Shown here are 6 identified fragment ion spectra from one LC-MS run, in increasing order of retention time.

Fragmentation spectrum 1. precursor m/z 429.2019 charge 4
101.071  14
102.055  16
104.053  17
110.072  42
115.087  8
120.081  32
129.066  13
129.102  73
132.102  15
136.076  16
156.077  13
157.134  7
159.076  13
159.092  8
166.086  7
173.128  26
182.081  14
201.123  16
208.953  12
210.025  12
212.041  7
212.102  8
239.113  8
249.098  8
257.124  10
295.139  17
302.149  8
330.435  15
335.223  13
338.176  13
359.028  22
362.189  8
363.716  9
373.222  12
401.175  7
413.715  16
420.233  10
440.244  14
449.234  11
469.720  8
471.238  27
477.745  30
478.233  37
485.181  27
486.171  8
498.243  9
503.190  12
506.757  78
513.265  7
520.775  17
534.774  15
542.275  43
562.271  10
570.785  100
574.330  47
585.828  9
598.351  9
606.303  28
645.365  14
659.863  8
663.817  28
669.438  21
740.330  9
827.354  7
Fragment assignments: a1 at 101.07, Imm-E at 102.06, Imm-M at 104.05, Imm-H at 110.07, internal-GA at 129.07, internal-AS at 159.08, Imm-W at 159.09, b3-H2O at 239.11, b3 at 257.12, y8^3 at 338.18, y7^2 at 471.24, b5-H2O at 485.18, y8-NH3^2 at 498.24, b5 at 503.19, y8^2 at 506.76, y9^2 at 542.28, y10-NH3^2 at 562.27, y10^2 at 570.79, y11^2 at 606.30, y12^2 at 663.82
What it could be:
* QGAMDAGAASREHARW (prob. 0.90)
PTMs: none
Cleavages seen: 7 of 15
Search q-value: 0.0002
Source protein: Scaffold attachment factor B2 (SAFB2, Q14151)
Order not shown by the fragments: Q1-A3, S10-W16

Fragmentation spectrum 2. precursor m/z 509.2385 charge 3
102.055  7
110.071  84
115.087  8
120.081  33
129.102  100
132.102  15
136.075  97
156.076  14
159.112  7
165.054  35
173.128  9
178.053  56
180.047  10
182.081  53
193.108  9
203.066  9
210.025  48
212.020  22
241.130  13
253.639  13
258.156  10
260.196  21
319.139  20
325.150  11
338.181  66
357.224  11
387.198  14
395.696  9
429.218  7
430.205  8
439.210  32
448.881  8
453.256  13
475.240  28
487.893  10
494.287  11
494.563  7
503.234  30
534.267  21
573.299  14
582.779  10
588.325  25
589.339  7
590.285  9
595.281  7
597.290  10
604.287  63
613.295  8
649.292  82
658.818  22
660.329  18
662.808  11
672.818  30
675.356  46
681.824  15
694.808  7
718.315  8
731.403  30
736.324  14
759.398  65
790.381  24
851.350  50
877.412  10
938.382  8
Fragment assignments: Imm-E at 102.06, Imm-H at 110.07, Imm-F at 120.08, Imm-Y at 136.08, y1 at 182.08, internal-DS at 203.07, b2-NH3 at 241.13, b2 at 258.16, y2 at 319.14, b5^2 at 325.15, y5^2 at 338.18, internal-SLR at 357.22, b3 at 387.20, y6^2 at 395.70, y7-H2O^2 at 430.21, y7^2 at 439.21, y3 at 475.24, precursor-H2O^3 at 503.23, b4 at 534.27, y4 at 588.33, b10-H2O^2 at 595.28, b10^2 at 604.29, b5 at 649.29, b11^2 at 672.82, y5 at 675.36, b6-H2O at 718.32, b6 at 736.32, y6 at 790.38, b7 at 851.35, y7 at 877.41, b8 at 938.38
What it could be:
* TREFDSDSLRHY (prob. 0.99)
PTMs: none
Cleavages seen: 10 of 11
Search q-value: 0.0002
Source protein: Ankyrin-3 (ANK3, Q12955)
Order not shown by the fragments: T1-R2

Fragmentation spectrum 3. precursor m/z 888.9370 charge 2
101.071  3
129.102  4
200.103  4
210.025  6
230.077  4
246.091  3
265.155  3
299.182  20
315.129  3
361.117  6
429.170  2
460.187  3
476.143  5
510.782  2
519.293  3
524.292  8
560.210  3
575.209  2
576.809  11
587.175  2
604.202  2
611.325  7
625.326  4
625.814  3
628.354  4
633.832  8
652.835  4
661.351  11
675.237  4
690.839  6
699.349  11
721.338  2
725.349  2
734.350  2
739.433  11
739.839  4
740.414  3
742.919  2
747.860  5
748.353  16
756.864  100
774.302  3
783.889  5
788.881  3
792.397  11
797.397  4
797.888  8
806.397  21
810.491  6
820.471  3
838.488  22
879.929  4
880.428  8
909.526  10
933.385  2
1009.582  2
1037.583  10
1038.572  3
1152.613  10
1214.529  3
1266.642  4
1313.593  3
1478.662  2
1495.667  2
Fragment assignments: Imm-Q at 101.07, internal-AQ at 200.10, internal-DN at 230.08, internal-NM at 246.09, y2 at 265.16, b3 at 299.18, internal-AQD at 315.13, internal-DNM at 361.12, internal-AQDN at 429.17, internal-NMDV at 460.19, internal-DNMD at 476.14, b10-NH3^2 at 510.78, b10^2 at 519.29, b5 at 524.29, b11^2 at 576.81, b6 at 611.33, b12^2 at 633.83, b13-NH3^2 at 690.84, b13^2 at 699.35, b14-H2O^2 at 747.86, b14-NH3^2 at 748.35, b14^2 at 756.86, b15-H2O^2 at 797.40, b15-NH3^2 at 797.89, b15^2 at 806.40, a8 at 810.49, b8-H2O at 820.47, b8 at 838.49, precursor-H2O^2 at 879.93, precursor-NH3^2 at 880.43, b9 at 909.53, a10 at 1009.58, b10 at 1037.58, b11 at 1152.61, b12 at 1266.64
What it could be:
* AARPQSKVAQDNMDVF (prob. 0.99)
PTMs: none
Cleavages seen: 11 of 15
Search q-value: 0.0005
Source protein: Catenin alpha-2 (CTNNA2, P26232)
Order not shown by the fragments: A1-R3, P4-Q5, K7-V8

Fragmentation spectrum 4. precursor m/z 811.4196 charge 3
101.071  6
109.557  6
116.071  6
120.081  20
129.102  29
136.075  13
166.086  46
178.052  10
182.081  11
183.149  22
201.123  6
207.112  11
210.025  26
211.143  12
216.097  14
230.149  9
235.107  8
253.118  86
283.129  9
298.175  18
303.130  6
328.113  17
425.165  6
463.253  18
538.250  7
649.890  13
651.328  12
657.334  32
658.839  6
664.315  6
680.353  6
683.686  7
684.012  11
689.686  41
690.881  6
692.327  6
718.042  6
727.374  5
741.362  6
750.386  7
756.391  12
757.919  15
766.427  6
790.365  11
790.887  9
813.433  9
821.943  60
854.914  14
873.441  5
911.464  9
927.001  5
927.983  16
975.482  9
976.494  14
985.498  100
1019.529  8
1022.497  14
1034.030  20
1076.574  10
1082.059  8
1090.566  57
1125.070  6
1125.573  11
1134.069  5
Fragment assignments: Imm-Q at 101.07, Imm-F at 120.08, y1 at 166.09, internal-PI-CO at 183.15, internal-VT at 201.12, internal-PI at 211.14, b2 at 216.10, y2-H2O at 235.11, y2 at 253.12, internal-PIS at 298.18, internal-PDD at 328.11, internal-PDDP at 425.17, y4 at 463.25, internal-PDDPI at 538.25, b13^2 at 757.92, y7 at 790.37, b14-NH3^2 at 813.43, b14^2 at 821.94, b16^2 at 927.98, b17-H2O^2 at 976.49, b17^2 at 985.50, b18^2 at 1034.03, b19-NH3^2 at 1082.06, b19^2 at 1090.57, b20-H2O^2 at 1125.07, b20-NH3^2 at 1125.57, b20^2 at 1134.07
What it could be:
* SQKKESEKRNVTVQPDDPISF (prob. 0.90)
PTMs: none
Cleavages seen: 8 of 20
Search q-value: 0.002
Source protein: Coatomer subunit beta (COPB1, P53618)
Order not shown by the fragments: S1-Q2, K3-V13, P15-D16

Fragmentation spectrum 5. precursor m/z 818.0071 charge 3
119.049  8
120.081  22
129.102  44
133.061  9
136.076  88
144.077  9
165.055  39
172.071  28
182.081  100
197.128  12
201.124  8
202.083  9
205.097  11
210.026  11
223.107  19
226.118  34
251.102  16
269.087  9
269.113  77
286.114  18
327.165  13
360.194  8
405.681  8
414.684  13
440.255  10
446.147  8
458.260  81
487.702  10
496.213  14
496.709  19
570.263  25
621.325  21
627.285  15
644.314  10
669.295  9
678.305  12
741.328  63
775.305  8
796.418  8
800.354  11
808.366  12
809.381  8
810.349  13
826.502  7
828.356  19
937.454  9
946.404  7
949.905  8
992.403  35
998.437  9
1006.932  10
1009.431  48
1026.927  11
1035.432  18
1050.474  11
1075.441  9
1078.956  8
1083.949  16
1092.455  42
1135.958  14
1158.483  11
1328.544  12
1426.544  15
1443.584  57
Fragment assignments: Imm-F at 120.08, Imm-Y at 136.08, a2 at 144.08, b2 at 172.07, y1 at 182.08, internal-SL at 201.12, internal-SN at 202.08, y2-H2O at 251.10, b3-NH3 at 269.09, y2 at 269.11, b3 at 286.11, b4 at 446.15, internal-SLEK at 458.26, y9-H2O^2 at 496.21, y9-NH3^2 at 496.71, internal-PRSND at 570.26, internal-PRSNDG at 627.29, b7 at 775.31, y9-NH3 at 992.40, y9 at 1009.43, b18-NH3^2 at 1026.93, b18^2 at 1035.43, b9 at 1050.47, y18-NH3^2 at 1075.44, y18^2 at 1083.95, b19^2 at 1092.46, b11 at 1328.54, b12-NH3 at 1426.54, b12 at 1443.58
What it could be:
* NGNC(cam)SLEKFYDDPRSNDGNSY (prob. 0.99)
PTMs: carbamidomethylation on C4
Cleavages seen: 10 of 20
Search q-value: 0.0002
Source protein: NADH dehydrogenase [ubiquinone] 1 alpha subcomplex subunit 10, mitochondrial (NDUFA10, O95299)
Order not shown by the fragments: N1-G2, S5-E7, K8-F9, Y10-D11, P13-G18

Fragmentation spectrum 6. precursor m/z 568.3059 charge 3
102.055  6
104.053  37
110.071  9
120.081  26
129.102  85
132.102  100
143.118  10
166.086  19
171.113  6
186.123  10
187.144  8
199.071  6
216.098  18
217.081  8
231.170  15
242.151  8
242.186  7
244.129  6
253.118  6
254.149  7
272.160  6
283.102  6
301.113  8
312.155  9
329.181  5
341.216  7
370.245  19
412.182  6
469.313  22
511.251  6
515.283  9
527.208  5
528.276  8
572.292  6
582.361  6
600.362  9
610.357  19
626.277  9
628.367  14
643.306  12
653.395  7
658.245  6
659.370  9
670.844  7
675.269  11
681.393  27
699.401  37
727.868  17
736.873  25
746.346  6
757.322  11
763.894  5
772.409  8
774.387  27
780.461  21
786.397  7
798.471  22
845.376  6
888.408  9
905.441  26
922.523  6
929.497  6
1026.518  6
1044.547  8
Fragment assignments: a1 at 102.06, Imm-M at 104.05, y1 at 132.10, internal-GI-CO at 143.12, internal-GI at 171.11, internal-KG at 186.12, b2-H2O at 199.07, b2 at 217.08, y2 at 231.17, internal-GIA at 242.15, internal-IK at 242.19, internal-DK at 244.13, internal-EGN-H2O at 283.10, internal-EGN at 301.11, b3-H2O at 312.16, internal-GIAV at 341.22, internal-KGIA at 370.25, b5 at 515.28, b6-H2O at 610.36, b6 at 628.37, y6 at 659.37, b13-H2O^2 at 670.84, b7-H2O at 681.39, b7 at 699.40, b14-H2O^2 at 727.87, b14^2 at 736.87, y7 at 774.39, b8-H2O at 780.46, b15^2 at 786.40, b8 at 798.47, y8-NH3 at 888.41, y8 at 905.44, b10-H2O at 1026.52, b10 at 1044.55
What it could be:
* ESIKGIAVMDKEGNVL (prob. 0.99)
PTMs: none
Cleavages seen: 9 of 15
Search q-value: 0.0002
Source protein: Sideroflexin-4 (SFXN4, Q6P4A7)
Order not shown by the fragments: E1-S2, I3-G5, K11-N14

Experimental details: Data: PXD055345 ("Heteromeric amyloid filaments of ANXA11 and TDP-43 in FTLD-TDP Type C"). Taxon: Homo sapiens. The sample: material: prefrontal cortex, sarkosyl-insoluble filament extract; clinical group: FTLD-TDP type C; extract: sarkosyl-insoluble, chymotrypsin digest; fraction: 2. The protein sample was treated with chymotrypsin for digestion. MS instrument: Q Exactive Plus | fragmentation: HCD.